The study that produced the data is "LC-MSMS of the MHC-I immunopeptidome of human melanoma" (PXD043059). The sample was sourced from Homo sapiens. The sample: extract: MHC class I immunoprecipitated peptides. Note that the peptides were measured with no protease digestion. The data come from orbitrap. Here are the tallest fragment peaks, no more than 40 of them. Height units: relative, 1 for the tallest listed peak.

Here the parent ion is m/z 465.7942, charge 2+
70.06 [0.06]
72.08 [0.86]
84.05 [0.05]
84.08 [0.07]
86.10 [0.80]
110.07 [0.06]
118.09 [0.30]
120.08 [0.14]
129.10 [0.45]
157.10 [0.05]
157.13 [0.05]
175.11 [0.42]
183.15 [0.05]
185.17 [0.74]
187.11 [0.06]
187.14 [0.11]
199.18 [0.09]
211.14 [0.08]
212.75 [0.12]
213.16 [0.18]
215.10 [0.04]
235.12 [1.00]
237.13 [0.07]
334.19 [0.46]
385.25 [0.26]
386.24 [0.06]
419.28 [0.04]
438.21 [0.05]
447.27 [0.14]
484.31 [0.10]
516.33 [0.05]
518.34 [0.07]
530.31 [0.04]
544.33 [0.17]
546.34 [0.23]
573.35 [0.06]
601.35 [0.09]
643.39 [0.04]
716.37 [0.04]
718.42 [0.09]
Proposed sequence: VLPHVPLGV
Confidence: 0.99
Modifications: none; Molecular formula: C45H75N11O10; Monoisotopic mass: 929.5698 Da; Precursor error: +4.3 ppm; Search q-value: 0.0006; From protein: Lipid droplet-regulating VLDL assembly factor AUP1 (AUP1, Q9Y679); Stretches of unproven order: V1-L2, P3-H4
Peak assignments: 235.12 internal-PH | 72.08 V immonium | 86.10 L/I immonium | 185.17 a2 | 334.19 internal-PHV | 175.11 y2 | 118.09 y1 | 385.25 y4 | 546.34 b5 | 213.16 b2 | 544.33 internal-PHVPL | 447.27 b4 | 484.31 y5 | 718.42 y7 | 601.35 internal-PHVPLG | 211.14 internal-LP | 237.13 internal-HV | 518.34 a5 | 70.06 P immonium | 110.07 H immonium | 183.15 internal-LP-CO | 157.10 y2-H2O | 419.28 a4 | 643.39 b6